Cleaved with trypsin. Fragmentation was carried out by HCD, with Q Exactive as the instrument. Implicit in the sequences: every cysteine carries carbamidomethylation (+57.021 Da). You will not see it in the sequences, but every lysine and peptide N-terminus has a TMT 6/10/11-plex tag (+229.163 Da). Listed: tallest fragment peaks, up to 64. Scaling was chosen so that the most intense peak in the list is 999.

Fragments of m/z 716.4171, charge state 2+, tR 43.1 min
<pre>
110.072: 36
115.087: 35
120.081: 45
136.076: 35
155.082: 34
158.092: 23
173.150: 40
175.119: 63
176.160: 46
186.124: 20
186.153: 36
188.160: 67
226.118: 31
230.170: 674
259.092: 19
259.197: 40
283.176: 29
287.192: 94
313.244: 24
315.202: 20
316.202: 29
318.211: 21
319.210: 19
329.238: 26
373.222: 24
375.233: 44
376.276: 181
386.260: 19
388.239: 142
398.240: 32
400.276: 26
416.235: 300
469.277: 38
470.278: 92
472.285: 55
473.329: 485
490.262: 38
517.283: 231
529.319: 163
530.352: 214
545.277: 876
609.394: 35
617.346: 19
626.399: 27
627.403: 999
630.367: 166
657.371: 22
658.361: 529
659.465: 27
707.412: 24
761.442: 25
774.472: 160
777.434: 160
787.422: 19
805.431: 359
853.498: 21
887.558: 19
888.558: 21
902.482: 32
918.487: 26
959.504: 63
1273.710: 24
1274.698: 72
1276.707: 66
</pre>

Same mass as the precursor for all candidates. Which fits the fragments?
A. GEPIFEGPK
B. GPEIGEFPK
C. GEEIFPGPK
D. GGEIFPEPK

Select C (GEEIFPGPK). Matched b and y ion counts: 7 for A, 4 for B, 13 for C and 4 for D.

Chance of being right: 99%
What each peak is: y1+ = 376.276 | y2+ = 473.329 | y3+ = 530.352 | y4+ = 627.403 | y5+ = 774.472 | y6+ = 887.558 | b1+ = 287.192 | b2+ = 416.235 | b3+ = 545.277 | b4+ = 658.361 | b5+ = 805.431 | b6+ = 902.482 | b7+ = 959.504 | y4-H2O+ = 609.394 | b5-H2O+ = 787.422 | a1+ = 259.197 | a2+ = 388.239 | a3+ = 517.283 | a4+ = 630.367 | a5+ = 777.434 | precursor-H2O++ = 707.412 | internal-PG = 155.082 | internal-EE = 259.092 | imm(F) = 120.081 | intact tag = 230.170 | y6+ isotope = 888.558